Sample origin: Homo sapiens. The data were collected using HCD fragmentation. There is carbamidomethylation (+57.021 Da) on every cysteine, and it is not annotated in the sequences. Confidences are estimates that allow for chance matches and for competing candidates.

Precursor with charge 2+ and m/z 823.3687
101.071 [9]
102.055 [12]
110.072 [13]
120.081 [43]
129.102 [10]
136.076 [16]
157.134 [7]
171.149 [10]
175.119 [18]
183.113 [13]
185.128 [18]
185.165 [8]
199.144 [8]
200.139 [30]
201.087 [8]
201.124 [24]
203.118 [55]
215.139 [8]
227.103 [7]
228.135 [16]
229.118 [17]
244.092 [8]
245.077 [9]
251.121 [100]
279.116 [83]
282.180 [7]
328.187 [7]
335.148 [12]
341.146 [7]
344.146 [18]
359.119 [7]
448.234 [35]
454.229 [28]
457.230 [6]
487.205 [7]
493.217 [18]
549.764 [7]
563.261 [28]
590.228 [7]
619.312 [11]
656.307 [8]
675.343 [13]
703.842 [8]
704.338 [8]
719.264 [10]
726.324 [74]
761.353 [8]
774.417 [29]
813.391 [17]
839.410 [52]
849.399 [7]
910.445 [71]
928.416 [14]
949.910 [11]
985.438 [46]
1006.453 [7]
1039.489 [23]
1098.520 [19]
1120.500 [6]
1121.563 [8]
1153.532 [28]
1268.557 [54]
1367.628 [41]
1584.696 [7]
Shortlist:
1. FMVDNEAIYDICR (firm)
Mods: only the fixed ones
Formula: C71H108N18O23S2
Calculated mass: 1644.7276 Da
Error: -2.9 ppm
Share of listed intensity explained: 61%
Cleavages seen: 11 of 12
Peak assignments:
101.071 [9] none
102.055 [12] immonium E
110.072 [13] none
120.081 [43] immonium F
129.102 [10] none
136.076 [16] immonium Y
157.134 [7] int. AI-28
171.149 [10] none
175.119 [18] y1
183.113 [13] none
185.128 [18] int. AI
185.165 [8] none
199.144 [8] none
200.139 [30] none
201.087 [8] int. EA
201.124 [24] int. DI-28
203.118 [55] none
215.139 [8] none
227.103 [7] none
228.135 [16] none
229.118 [17] int. DI
244.092 [8] int. NE
245.077 [9] none
251.121 [100] a2
279.116 [83] b2
282.180 [7] none
328.187 [7] none
335.148 [12] y2
341.146 [7] none
344.146 [18] none
359.119 [7] int. DNE
448.234 [35] y3
454.229 [28] none
457.230 [6] none
487.205 [7] none
493.217 [18] b4
549.764 [7] none
563.261 [28] y4
590.228 [7] b5-17
619.312 [11] none
656.307 [8] none
675.343 [13] none
703.842 [8] none
704.338 [8] none
719.264 [10] none
726.324 [74] y5
761.353 [8] none
774.417 [29] none
813.391 [17] none
839.410 [52] y6
849.399 [7] none
910.445 [71] y7
928.416 [14] none
949.910 [11] none
985.438 [46] none
1006.453 [7] none
1039.489 [23] y8
1098.520 [19] none
1120.500 [6] none
1121.563 [8] none
1153.532 [28] y9
1268.557 [54] y10
1367.628 [41] y11
1584.696 [7] none